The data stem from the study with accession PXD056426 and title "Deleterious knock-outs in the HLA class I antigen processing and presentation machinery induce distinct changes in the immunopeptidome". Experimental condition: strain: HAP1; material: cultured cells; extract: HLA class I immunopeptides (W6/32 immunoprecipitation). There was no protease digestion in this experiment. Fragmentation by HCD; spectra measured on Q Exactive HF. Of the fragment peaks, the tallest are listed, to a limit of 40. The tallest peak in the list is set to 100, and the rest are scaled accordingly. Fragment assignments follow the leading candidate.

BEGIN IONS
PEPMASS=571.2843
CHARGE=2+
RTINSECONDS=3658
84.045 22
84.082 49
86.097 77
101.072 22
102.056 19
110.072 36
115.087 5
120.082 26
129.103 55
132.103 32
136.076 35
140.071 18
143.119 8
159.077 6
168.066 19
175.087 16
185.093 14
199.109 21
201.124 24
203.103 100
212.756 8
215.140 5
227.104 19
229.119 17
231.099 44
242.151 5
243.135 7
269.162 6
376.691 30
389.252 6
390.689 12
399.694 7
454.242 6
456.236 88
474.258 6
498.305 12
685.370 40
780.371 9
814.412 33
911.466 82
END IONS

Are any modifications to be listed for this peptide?
No modification to report.

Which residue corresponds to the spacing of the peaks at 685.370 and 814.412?
The spacing of 129.042 matches glutamate (E), whose residue mass is 129.043.

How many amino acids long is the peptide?
Residue count: 9.

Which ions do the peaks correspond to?
132.103: y1; 685.370: y5; 814.412: y6; 911.466: y7; 456.236: y7^2; 231.099: b2; 203.103: a2; 199.109: int(EP-CO); 227.104: int(EP); 454.242: int(PEAR); 780.371: int(PEARYY); 84.045: imm(E-H2O); 86.097: imm(L/I); 102.056: imm(E); 136.076: imm(Y)

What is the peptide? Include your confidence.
{"TEPEARYYL": "near certain"}